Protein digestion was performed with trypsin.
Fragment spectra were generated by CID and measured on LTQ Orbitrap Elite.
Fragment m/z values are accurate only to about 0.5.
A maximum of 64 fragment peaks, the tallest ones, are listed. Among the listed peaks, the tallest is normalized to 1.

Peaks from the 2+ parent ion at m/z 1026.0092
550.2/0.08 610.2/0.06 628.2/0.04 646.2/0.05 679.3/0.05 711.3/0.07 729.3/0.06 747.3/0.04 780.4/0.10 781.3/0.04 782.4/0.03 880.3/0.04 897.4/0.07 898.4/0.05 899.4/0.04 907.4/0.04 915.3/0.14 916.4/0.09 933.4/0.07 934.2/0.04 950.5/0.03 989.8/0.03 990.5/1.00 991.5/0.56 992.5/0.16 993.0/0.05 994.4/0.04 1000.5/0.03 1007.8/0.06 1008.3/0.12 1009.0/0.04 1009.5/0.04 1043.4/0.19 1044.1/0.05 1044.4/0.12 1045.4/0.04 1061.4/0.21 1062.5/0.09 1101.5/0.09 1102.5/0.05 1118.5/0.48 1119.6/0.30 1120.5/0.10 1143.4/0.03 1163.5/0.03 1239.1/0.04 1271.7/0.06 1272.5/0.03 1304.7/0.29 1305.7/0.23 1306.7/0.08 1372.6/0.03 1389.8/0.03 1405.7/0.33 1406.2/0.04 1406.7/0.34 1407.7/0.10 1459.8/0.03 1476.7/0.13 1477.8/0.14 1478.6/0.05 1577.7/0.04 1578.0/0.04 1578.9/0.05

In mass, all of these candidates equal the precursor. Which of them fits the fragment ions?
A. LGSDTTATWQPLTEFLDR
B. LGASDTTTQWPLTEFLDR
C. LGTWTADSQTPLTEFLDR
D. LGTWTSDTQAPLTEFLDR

Candidate A, LGSDTTATWQPLTEFLDR. b and y ions matched in the spectrum: 16 for A, 11 for B, 11 for C and 10 for D.

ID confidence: 99%
Interpreted peaks: y4 (550.2), y5 (679.3), y6 (780.4), y8 (990.5), y9 (1118.5), y10 (1304.7), y11 (1405.7), y12 (1476.7), y13 (1577.7), y15^2 (897.4), b7 (646.2), b8 (747.3), b9 (933.4), b10 (1061.4), b12 (1271.7), b13 (1372.6), y9-17 (1101.5), y12-17 (1459.8), b7-18 (628.2), b8-18 (729.3), b9-18 (915.3), b10-18 (1043.4), y6 M+1 (781.3), b9-18 M+1 (916.4), b9 M+1 (934.2), y8 M+1 (991.5), b10 M+1 (1062.5), y9-17 M+1 (1102.5), y9 M+1 (1119.6), b12 M+1 (1272.5), y10 M+1 (1305.7), y12 M+1 (1477.8)